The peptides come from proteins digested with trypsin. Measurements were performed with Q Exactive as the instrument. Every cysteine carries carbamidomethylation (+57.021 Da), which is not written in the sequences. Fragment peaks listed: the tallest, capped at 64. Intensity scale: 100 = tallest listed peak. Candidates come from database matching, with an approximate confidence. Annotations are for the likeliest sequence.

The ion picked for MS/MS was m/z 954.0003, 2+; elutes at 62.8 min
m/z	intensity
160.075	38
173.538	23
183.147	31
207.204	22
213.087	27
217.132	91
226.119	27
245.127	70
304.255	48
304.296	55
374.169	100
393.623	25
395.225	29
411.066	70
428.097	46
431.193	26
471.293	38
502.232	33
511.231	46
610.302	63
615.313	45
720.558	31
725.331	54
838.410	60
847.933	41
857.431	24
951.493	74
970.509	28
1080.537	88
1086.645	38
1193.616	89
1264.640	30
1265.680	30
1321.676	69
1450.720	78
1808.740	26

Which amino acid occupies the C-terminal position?
Lysine, i.e. K.

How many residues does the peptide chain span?
A total of 17 residues.

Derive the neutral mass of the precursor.
Multiplying (m/z − 1.00728) by 2 gives a neutral mass of 1905.986 Da.

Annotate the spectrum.
374.17  internal-PFE
217.13  internal-PF-CO
1193.62  y10+
1080.54  y9+
1450.72  y13+
951.49  y8+
245.13  internal-PF
1321.68  y12+
610.30  y5+
838.41  y7+
725.33  y6+
511.23  y4+
615.31  internal-PFEGAL
502.23  internal-PFEGA
431.19  internal-PFEG

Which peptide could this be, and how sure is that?
VLPFEGALELLDVCGFK
How sure: 99%

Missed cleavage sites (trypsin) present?
No.

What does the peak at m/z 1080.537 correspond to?
m/z 1080.537 is assigned as y9+, that is, the last 9 residues (ELLDVCGFK), charge 1+.

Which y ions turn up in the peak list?
y4, y5, y6, y7, y8, y9, y10, y12 and y13.